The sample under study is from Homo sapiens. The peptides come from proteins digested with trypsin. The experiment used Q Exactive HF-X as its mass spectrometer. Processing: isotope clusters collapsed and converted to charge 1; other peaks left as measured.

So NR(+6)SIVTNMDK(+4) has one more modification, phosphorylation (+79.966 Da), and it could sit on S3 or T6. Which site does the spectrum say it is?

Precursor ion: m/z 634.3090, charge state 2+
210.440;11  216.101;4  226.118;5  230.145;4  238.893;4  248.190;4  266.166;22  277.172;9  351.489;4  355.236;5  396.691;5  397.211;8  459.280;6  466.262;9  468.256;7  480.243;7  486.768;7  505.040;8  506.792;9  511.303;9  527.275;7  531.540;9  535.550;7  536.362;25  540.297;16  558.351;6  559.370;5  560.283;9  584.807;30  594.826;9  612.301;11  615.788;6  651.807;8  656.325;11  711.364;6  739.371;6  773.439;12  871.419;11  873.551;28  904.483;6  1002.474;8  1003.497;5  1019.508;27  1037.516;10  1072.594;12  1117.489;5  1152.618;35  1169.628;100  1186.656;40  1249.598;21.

The modified residue is S3: NR(+6)S(ph)IVTNMDK(+4). ion(s): y5 at 612.301, b5 at 656.325 and y6 at 711.364 | fits: S3 | does not fit: T6.

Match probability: 99%
Fragment matches:
  266.166 y2
  397.211 y3
  612.301 y5
  711.364 y6
  277.172 b2
  656.325 b5
  871.419 b7
  1002.474 b8
  1117.489 b9
  459.280 b4-H3PO4
  558.351 b5-H3PO4
  739.371 b6-H2O
  773.439 b7-H3PO4
  904.483 b8-H3PO4
  1019.508 b9-H3PO4